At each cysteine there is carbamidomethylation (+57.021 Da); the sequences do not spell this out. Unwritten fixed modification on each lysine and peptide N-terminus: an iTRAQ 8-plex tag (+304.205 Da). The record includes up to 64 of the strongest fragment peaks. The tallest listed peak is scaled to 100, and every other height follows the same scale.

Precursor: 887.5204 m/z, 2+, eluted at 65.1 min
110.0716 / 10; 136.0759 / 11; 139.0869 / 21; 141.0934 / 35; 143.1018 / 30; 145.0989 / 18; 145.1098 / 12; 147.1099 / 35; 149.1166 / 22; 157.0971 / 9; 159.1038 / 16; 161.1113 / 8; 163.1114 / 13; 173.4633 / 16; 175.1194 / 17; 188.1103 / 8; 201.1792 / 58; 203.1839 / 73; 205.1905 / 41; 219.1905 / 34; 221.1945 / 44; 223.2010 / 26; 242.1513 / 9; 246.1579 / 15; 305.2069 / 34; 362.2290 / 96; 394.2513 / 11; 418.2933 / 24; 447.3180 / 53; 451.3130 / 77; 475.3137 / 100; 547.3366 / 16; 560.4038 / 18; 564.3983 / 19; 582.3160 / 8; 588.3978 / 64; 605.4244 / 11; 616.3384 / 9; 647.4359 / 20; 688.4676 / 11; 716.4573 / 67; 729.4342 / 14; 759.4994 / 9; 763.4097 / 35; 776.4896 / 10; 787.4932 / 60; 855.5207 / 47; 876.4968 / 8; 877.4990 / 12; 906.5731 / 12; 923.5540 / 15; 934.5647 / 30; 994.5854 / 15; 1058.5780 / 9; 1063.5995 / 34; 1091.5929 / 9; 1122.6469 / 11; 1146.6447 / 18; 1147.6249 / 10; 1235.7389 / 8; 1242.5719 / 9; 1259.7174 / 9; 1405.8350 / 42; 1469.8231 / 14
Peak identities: y1 = 451.31 | y2 = 564.40 | y6 = 1058.58 | b1 = 362.23 | b2 = 475.31 | b3 = 588.40 | b4 = 716.46 | b5 = 787.49 | b6 = 934.56 | b7 = 1063.60 | y3-CH4SO = 647.44 | y6-CH4SO = 994.59 | b8-CH4SO = 1146.64 | b9-CH4SO = 1259.72 | a2 = 447.32 | a3 = 560.40 | a5 = 759.50 | precursor-CH4SO^2 = 855.52
Peptide call: GLLQAFEM(ox)LK
Probability: 0.99
Precursor mass error: -3.2 ppm
Share of listed intensity explained: 45%
Backbone bonds with an ion: 9 of 9
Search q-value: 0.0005
Protein: Titin (A0A480SN35)
Protein positions: 4072-4081
Organism: Sus scrofa
Neutral mass: 1773.026 Da
Order taken from the database: none

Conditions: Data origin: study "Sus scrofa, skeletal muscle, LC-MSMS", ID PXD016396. Sampled organism(s): Sus scrofa domesticus. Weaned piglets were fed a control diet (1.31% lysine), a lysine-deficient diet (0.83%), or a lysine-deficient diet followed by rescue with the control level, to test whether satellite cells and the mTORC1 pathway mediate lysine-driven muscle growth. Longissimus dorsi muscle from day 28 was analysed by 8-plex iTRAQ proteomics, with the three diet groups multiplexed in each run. Protease: trypsin. Measured on Orbitrap Fusion (HCD).